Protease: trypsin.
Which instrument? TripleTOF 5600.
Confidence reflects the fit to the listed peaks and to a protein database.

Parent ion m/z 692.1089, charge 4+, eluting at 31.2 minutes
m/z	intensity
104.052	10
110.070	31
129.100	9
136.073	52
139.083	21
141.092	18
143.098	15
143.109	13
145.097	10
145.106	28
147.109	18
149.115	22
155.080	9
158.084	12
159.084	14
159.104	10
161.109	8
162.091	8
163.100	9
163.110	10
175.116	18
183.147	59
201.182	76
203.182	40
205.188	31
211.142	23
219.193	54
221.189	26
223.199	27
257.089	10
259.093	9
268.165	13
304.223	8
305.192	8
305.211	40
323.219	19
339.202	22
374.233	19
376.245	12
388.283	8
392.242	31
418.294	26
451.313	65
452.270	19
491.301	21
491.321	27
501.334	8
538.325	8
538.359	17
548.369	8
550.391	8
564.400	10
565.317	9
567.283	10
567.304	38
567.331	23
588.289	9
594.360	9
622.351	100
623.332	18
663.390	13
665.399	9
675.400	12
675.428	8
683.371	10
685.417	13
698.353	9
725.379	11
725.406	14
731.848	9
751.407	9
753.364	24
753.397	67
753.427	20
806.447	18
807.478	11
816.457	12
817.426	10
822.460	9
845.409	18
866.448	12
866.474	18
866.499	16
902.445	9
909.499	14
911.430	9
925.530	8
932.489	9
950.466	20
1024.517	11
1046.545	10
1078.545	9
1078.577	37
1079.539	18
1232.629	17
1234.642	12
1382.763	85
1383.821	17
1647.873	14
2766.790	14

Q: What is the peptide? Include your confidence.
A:
1. [iTRAQ8plex]-SVMMLPLGAVDDGEHSQNEK[iTRAQ8plex]	near certain, 99%

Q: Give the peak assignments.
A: M immonium = 104.052, H immonium = 110.070, internal PLG = 268.165, cleaved tag = 305.211, internal PLGA = 339.202, b1 = 392.242, y1 = 451.313, b2 = 491.321, a3 = 594.360, b3 = 622.351, y10 2+ = 731.848, b4 = 753.397, y4 = 822.460, y13 2+ = 845.409, b5 = 866.474, y5 = 909.499, y15 2+ = 950.466, y6 = 1046.545, y8 = 1232.629